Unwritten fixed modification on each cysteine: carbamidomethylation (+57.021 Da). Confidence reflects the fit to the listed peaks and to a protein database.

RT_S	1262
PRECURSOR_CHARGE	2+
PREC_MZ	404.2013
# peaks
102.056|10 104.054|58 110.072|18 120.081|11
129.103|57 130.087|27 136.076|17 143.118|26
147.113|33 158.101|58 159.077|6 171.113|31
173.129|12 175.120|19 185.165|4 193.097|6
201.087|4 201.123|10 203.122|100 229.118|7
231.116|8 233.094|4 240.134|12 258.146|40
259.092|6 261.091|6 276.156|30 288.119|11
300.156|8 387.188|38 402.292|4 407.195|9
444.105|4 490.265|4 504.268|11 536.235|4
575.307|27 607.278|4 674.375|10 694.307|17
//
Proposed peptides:
1. LSAEMEK - confident
Modifications: none
Elemental formula: C33H58N8O13S
Monoisotopic mass: 806.3844 Da
Intensity explained: 42%
Bonds covered: 6 of 6
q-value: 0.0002
Measured neutral mass: 806.388 Da
Assignments: 147.11 is y1+, 276.16 is y2+, 407.20 is y3+, 536.24 is y4+, 607.28 is y5+, 694.31 is y6+, 201.12 is b2+, 129.10 is y1-H2O+, 130.09 is y1-NH3+, 258.15 is y2-H2O+, 173.13 is a2+, 288.12 is internal SAE, 102.06 is immonium E, 104.05 is immonium M

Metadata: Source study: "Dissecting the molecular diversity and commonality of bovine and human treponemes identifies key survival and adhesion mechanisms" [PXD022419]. The sample: material: cell pellet. Protein digestion was performed with trypsin. MS used: Q Exactive.